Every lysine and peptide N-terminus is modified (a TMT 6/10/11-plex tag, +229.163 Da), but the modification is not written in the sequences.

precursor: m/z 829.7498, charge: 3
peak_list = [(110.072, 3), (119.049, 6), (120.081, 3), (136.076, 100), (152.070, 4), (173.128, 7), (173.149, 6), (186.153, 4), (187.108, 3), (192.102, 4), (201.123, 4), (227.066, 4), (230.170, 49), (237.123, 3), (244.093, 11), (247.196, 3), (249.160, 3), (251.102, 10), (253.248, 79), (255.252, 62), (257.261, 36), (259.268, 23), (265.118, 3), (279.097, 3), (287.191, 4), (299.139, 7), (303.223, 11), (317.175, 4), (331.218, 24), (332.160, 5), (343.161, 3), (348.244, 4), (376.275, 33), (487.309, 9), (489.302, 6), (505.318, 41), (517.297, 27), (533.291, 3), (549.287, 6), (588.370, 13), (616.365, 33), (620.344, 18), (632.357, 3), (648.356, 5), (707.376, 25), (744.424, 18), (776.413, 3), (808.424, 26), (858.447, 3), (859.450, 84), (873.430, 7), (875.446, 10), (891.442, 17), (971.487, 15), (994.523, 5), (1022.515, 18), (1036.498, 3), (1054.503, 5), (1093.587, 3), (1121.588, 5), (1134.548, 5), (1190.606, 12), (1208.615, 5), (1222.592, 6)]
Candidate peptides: no reliable match

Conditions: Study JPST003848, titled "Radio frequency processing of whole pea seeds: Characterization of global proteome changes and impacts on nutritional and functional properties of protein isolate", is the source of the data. The specimen is from Lathyrus oleraceus subsp. oleraceus. Conditions of this sample: material: seed protein isolate. Digestion: trypsin. Mass spectrometer used: Q Exactive.